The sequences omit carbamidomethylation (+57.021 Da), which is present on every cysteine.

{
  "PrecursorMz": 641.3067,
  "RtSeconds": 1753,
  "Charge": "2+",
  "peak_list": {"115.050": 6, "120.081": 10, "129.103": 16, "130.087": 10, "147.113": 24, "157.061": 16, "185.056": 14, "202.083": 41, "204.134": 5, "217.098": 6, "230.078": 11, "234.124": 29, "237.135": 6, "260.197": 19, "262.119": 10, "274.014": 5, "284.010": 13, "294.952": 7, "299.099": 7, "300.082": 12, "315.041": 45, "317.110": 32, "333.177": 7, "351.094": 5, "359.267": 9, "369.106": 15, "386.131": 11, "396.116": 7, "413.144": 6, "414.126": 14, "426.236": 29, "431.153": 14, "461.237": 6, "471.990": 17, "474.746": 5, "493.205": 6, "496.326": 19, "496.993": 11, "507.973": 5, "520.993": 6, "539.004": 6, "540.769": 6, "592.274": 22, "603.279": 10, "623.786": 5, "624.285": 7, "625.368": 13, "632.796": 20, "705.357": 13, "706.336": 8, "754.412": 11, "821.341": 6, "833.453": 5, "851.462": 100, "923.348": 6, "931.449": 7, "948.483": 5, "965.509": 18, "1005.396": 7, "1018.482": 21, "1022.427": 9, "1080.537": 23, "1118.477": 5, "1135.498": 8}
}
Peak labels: 147.113 is y1 +K | 260.197 is y2 +L | 359.267 is y3 +V | 496.326 is y4 +H | 625.368 is y5 +E | 754.412 is y6 +E | 851.462 is y7 +P | 426.236 is y7 2+ | 965.509 is y8 +N | 1080.537 is y9 +D | 540.769 is y9 2+ | 202.083 is b2 +SN | 317.110 is b3 +D | 431.153 is b4 +N | 923.348 is b8 | 1022.427 is b9 +V | 1135.498 is b10 +L | 129.103 is y1-H2O | 130.087 is y1-NH3 | 833.453 is y7-H2O | 948.483 is y8-NH3 | 474.746 is y8-NH3 2+ | 185.056 is b2-NH3 | 299.099 is b3-H2O | 300.082 is b3-NH3 | 413.144 is b4-H2O | 414.126 is b4-NH3 | 1005.396 is b9-NH3 | 1118.477 is b10-NH3 | 632.796 is precursor-NH3 2+ | 230.078 is internal ND | 237.135 is internal HV | 493.205 is internal PEEH | 592.274 is internal PEEHV | 705.357 is internal PEEHVL
Likeliest peptide: SNDNPEEHVLK - 99%
Elemental formula: C53H84N16O21; Error: -0.7 ppm; Matched intensity: 64%; Protein's organism: Homo sapiens; Residues whose order the peaks leave open: S1-N2

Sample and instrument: Species: Homo sapiens. The method of fragmentation was HCD.